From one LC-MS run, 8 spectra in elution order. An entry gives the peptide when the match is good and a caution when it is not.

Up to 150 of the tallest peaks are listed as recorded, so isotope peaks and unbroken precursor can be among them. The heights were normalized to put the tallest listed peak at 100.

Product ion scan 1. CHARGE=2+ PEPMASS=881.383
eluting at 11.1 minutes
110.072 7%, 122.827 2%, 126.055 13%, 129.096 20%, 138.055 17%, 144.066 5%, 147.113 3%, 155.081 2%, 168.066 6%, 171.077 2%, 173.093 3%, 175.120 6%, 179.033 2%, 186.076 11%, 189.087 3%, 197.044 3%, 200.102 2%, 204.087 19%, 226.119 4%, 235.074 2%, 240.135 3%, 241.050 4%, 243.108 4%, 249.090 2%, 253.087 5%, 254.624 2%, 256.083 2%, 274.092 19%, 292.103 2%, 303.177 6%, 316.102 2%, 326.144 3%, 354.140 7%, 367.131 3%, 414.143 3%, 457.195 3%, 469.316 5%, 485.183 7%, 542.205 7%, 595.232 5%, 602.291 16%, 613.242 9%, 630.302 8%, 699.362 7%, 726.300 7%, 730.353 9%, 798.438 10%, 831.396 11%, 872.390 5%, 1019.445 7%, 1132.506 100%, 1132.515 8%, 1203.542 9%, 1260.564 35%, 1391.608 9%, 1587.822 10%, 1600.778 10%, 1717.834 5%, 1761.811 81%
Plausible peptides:
#1 GAAGNMGAP[Oxidation]GMTGAP[Oxidation]GEAGR (likely, 65%)
#2 GAAGNMGAPGM[Oxidation]TGAP[Oxidation]GEAGR (long shot, 5%)
Localization is not certain.
Interpreted peaks, taking the likeliest candidate:
- 175.120: y1
- 303.177: y3
- 602.291: y6
- 730.353: y8
- 831.396: y9
- 1019.445: y11
- 1132.506: y12
- 1203.542: y13
- 1260.564: y14
- 1391.608: y15
- 200.102: b3
- 354.140: b5-NH3
- 485.183: b6-NH3
- 542.205: b7-NH3
- 613.242: b8-NH3
- 872.390: parent-H2O++
- 171.077: internal P[Oxidation]G
- 243.108: internal AGN

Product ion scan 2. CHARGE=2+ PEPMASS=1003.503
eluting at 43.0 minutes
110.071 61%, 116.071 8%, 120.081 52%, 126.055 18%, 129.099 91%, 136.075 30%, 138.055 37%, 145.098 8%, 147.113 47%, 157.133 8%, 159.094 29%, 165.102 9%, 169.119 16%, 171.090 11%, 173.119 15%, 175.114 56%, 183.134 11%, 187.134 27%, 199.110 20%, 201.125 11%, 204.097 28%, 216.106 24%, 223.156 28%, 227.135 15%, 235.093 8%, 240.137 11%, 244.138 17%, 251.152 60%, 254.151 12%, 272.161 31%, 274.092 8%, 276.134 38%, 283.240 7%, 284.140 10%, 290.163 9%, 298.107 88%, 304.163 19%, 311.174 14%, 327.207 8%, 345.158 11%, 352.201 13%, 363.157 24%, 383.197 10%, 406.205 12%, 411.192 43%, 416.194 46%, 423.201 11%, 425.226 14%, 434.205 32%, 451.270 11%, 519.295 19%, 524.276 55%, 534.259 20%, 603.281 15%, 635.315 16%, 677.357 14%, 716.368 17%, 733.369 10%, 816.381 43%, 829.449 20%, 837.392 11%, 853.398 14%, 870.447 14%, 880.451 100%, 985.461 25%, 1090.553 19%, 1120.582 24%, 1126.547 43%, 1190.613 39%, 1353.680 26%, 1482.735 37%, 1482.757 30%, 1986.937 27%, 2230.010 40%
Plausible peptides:
#1 HLTVKDADPNVYELLC[Trioxidation]K (very likely, 90%)
Bond coverage: 10 of 16
Interpreted peaks:
- 147.113: y1
- 298.107: y2
- 411.192: y3
- 524.276: y4
- 816.381: y6
- 1126.547: y9
- 251.152: b2
- 352.201: b3
- 451.270: b4
- 880.451: b8
- 1190.613: b11
- 1353.680: b12
- 677.357: b12++
- 1482.735: b13
- 635.315: y5-H2O
- 223.156: a2
- 311.174: internal PNV
- 603.281: internal PNVYE
- 110.071: immonium H
- 136.075: immonium Y

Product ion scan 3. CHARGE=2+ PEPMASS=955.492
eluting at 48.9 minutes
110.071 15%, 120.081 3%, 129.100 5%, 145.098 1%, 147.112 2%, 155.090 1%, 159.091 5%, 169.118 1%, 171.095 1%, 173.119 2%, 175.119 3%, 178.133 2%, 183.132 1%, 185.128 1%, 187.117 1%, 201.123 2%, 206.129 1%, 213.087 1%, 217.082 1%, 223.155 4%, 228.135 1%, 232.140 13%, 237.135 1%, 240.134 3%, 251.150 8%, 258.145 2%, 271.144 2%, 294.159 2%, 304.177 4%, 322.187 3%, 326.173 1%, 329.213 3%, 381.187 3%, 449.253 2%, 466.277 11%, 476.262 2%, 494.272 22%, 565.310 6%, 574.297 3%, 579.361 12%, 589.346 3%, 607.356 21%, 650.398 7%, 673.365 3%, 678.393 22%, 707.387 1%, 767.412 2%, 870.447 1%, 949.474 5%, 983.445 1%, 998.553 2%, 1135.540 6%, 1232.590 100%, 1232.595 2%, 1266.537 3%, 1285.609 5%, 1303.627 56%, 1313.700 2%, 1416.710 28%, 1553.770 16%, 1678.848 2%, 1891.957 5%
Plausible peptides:
#1 LSGVHLAPGEFEVLNDGR (near certain, 99%)
Bond coverage: 12 of 17
Interpreted peaks:
- 175.119: y1
- 232.140: y2
- 574.297: y5
- 673.365: y6
- 949.474: y8
- 1135.540: y10
- 1232.590: y11
- 1303.627: y12
- 1416.710: y13
- 1553.770: y14
- 201.123: b2
- 258.145: b3
- 494.272: b5
- 607.356: b6
- 678.393: b7
- 1678.848: b16
- 1285.609: y12-H2O
- 240.134: b3-H2O
- 476.262: b5-H2O
- 589.346: b6-H2O
- 466.277: a5
- 579.361: a6
- 650.398: a7
- 185.128: internal LA
- 223.155: internal HL-CO
- 228.135: internal LN
- 237.135: internal VH
- 251.150: internal HL
- 322.187: internal HLA
- 381.187: internal SGVH
- 110.071: immonium H
- 120.081: immonium F

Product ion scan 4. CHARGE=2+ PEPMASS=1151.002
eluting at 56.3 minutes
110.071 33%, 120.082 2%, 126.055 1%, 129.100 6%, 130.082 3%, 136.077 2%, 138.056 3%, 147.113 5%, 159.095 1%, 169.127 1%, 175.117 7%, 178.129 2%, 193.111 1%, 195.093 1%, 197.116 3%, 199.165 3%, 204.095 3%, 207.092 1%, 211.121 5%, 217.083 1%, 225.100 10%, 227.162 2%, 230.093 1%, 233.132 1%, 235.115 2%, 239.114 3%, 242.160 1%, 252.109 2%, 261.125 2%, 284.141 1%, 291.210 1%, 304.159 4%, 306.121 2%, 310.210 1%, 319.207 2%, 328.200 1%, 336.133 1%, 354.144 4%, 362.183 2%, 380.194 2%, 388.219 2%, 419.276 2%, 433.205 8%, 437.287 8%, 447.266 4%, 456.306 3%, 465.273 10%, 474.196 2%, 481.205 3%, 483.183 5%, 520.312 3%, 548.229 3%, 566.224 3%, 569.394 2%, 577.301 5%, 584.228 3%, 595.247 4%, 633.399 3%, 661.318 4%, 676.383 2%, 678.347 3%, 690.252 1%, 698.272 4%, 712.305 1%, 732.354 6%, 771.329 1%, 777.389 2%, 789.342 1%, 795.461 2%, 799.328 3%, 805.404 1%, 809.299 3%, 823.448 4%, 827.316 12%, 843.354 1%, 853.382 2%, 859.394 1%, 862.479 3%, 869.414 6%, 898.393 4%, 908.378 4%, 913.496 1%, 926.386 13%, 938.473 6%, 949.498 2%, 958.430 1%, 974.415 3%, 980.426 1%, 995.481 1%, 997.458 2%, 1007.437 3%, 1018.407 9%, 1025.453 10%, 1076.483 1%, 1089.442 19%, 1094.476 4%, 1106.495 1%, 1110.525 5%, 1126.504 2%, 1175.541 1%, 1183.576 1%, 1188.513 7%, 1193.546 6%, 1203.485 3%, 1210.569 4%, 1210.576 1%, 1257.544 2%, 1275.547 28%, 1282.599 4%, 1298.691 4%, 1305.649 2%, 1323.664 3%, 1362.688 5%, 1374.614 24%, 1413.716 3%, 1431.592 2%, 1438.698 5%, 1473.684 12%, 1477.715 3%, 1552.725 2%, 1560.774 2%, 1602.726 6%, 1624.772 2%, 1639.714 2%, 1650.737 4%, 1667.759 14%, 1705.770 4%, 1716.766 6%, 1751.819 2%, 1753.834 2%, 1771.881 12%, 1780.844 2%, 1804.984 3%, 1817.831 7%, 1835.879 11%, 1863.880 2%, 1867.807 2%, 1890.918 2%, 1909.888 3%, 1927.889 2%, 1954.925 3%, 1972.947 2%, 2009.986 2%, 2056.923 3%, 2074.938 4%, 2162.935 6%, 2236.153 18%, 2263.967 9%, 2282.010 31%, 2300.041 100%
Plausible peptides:
#1 HSEETNEVVSVAC[Methylthio]HALDEER with an M+1 precursor (near certain, 99%)
Bond coverage: 19 of 19
Interpreted peaks:
- 175.117: y1
- 304.159: y2
- 433.205: y3
- 548.229: y4
- 661.318: y5
- 732.354: y6
- 869.414: y7
- 1018.407: y8
- 1089.442: y9
- 1188.513: y10
- 1275.547: y11
- 1374.614: y12
- 1473.684: y13
- 1602.726: y14
- 1716.766: y15
- 1817.831: y16
- 2162.935: y19
- 225.100: b2
- 354.144: b3
- 483.183: b4
- 584.228: b5
- 698.272: b6
- 827.316: b7
- 926.386: b8
- 1025.453: b9
- 1282.599: b12
- 1431.592: b13
- 1867.807: b17
- 1257.544: y11-H2O
- 336.133: b3-H2O
- 566.224: b5-H2O
- 809.299: b7-H2O
- 908.378: b8-H2O
- 1007.437: b9-H2O
- 1094.476: b10-H2O
- 1193.546: b11-H2O
- 799.328: a7
- 898.393: a8
- 997.458: a9
- 217.083: internal SE
- 110.071: immonium H

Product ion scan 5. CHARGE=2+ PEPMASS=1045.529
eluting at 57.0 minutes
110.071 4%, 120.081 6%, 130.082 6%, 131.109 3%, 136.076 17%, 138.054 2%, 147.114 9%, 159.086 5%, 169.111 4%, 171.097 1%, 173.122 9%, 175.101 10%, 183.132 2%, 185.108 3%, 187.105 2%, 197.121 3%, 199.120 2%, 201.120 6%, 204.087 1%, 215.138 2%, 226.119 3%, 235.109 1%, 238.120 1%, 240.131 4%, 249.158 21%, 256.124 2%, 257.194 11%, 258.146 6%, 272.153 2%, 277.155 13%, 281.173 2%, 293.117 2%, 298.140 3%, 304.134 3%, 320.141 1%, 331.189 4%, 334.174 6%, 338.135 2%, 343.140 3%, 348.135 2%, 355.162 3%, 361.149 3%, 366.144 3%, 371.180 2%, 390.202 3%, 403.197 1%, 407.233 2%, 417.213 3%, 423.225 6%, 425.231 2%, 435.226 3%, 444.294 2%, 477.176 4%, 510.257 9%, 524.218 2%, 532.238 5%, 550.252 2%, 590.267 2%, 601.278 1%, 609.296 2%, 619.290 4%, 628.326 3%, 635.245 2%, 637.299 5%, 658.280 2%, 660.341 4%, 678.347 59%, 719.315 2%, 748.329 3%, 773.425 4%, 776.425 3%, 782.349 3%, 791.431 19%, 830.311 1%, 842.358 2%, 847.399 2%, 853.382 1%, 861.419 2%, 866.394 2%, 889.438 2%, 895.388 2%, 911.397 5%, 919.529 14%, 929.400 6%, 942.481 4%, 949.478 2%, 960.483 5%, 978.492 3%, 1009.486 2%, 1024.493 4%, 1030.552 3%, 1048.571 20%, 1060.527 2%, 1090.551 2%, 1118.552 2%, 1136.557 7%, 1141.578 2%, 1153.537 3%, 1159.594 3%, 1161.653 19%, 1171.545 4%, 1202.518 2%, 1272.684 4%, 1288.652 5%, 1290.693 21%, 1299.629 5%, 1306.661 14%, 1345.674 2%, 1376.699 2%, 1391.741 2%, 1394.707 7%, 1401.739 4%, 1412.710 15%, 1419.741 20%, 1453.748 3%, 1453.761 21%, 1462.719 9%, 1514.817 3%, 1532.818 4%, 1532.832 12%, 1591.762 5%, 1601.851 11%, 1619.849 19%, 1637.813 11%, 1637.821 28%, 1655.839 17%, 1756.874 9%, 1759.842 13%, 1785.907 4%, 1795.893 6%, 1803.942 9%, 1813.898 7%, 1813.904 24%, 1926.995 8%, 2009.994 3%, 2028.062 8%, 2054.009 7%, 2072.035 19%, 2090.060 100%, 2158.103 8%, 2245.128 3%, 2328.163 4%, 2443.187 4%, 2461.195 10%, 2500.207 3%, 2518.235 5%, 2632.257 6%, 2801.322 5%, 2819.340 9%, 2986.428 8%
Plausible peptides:
#1 YLGTWYEIEKLPACFEK (likely, 75%)
Interpreted peaks:
- 147.114: y1
- 423.225: y3
- 1306.661: y11
- 1655.839: y13
- 1756.874: y14
- 1813.898: y15
- 1926.995: y16
- 277.155: b2
- 334.174: b3
- 435.226: b4
- 258.146: y2-H2O
- 1288.652: y11-H2O
- 1637.813: y13-H2O
- 1795.893: y15-H2O
- 417.213: b4-H2O
- 895.388: b7-H2O
- 249.158: a2
- 407.233: a4
- 120.081: immonium F
- 136.076: immonium Y

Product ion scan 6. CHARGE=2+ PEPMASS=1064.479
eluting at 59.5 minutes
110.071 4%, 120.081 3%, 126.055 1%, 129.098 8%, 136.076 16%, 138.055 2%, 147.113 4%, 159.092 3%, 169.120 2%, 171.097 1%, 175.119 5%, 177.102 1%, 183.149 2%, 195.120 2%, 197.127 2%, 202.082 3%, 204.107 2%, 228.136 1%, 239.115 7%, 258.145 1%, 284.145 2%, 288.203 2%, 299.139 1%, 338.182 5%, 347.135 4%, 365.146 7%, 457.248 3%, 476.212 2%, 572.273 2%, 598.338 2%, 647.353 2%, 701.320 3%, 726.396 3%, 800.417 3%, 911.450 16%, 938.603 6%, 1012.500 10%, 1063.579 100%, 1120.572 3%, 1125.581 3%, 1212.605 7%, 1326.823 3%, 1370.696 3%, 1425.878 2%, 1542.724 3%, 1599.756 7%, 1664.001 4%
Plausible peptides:
#1 NSYYGGDSASITPLEDFYK with an M+1 precursor (near certain, 99%)
Bond coverage: 13 of 18
Interpreted peaks:
- 147.113: y1
- 457.248: y3
- 572.273: y4
- 701.320: y5
- 911.450: y7
- 1012.500: y8
- 1125.581: y9
- 1212.605: y10
- 1370.696: y12
- 1542.724: y14
- 1599.756: y15
- 202.082: b2
- 365.146: b3
- 347.135: b3-H2O
- 120.081: immonium F
- 136.076: immonium Y

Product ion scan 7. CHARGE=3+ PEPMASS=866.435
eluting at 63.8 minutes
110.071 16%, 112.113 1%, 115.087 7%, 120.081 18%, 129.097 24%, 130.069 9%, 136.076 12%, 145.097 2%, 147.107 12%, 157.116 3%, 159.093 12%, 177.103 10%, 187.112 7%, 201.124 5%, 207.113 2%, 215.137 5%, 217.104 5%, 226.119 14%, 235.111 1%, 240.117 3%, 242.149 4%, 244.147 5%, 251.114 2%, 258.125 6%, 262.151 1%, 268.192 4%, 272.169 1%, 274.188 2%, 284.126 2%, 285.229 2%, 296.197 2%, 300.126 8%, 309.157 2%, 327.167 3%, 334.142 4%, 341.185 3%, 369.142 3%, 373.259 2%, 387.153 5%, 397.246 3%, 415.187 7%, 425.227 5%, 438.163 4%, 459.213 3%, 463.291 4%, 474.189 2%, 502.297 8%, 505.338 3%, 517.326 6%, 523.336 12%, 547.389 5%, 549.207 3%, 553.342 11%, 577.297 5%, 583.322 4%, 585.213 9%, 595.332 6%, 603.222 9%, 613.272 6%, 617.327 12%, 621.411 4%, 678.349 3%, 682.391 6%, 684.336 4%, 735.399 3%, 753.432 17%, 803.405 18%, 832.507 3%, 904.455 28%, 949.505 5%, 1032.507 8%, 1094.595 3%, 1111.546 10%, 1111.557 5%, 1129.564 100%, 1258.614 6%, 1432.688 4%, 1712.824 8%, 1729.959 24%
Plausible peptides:
#1 [Delta:H(2)C(2)]-LKEWVAIPSDSSEPQTWDEVVR (very likely, 85%)
Bond coverage: 14 of 21
Interpreted peaks:
- 274.188: y2
- 373.259: y3
- 502.297: y4
- 617.327: y5
- 803.405: y6
- 904.455: y7
- 1032.507: y8
- 1129.564: y9
- 1258.614: y10
- 1432.688: y12
- 397.246: b3
- 583.322: b4
- 682.391: b5
- 753.432: b6
- 1111.557: y9-H2O
- 112.113: a1
- 309.157: internal PQT-H2O
- 327.167: internal PQT
- 387.153: internal PSDS
- 159.093: immonium W

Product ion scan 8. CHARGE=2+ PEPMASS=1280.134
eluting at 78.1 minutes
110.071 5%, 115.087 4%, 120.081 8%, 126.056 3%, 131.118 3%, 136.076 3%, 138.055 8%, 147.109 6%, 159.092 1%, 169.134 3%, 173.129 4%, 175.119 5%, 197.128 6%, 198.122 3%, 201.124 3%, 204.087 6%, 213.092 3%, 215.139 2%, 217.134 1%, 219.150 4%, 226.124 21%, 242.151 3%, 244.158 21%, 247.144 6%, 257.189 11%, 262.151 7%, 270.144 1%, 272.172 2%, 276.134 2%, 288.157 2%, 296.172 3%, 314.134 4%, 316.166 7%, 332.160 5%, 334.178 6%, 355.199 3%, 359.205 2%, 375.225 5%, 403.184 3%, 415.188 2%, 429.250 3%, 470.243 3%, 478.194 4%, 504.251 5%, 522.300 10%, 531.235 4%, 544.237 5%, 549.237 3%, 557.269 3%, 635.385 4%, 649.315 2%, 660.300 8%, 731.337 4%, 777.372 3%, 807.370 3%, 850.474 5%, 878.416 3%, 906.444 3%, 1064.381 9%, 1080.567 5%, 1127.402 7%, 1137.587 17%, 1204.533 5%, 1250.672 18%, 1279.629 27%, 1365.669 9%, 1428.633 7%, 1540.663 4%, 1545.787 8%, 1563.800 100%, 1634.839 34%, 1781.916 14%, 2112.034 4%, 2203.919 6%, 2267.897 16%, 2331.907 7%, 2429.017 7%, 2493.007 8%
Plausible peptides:
#1 FVSISDQFAPTDLGTESQIFISR with an M+1 precursor (near certain, 99%)
Bond coverage: 15 of 22
Interpreted peaks:
- 175.119: y1
- 262.151: y2
- 522.300: y4
- 635.385: y5
- 850.474: y7
- 1080.567: y9
- 1137.587: y10
- 1250.672: y11
- 1563.800: y14
- 1634.839: y15
- 1781.916: y16
- 2112.034: y19
- 247.144: b2
- 334.178: b3
- 649.315: b6
- 777.372: b7
- 1545.787: y14-H2O
- 316.166: b3-H2O
- 429.250: b4-H2O
- 906.444: b8-H2O
- 219.150: a2
- 173.129: internal SI-CO
- 201.124: internal SI
- 242.151: internal QI
- 270.144: internal APT
- 276.134: internal QF
- 288.157: internal SIS
- 314.134: internal PTD
- 403.184: internal SISD
- 478.194: internal SDQF
- 120.081: immonium F

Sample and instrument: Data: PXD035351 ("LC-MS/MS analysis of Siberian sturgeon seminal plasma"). Biological source: Acipenser baerii. Seminal plasma by double centrifugation, 3 kDa concentration; TCEP reduction, MMTS alkylation, trypsin digestion, HLB desalting; Evosep One with C18 column, Orbitrap Exploris 480 DDA HCD, four MS1 ranges (350-600, 600-800, 800-1400, 350-1400 m/z). Experimental condition: material: seminal plasma; treatment: LH-RH injection. Proteolysis was carried out with trypsin. MS/MS acquired on Orbitrap Exploris 480.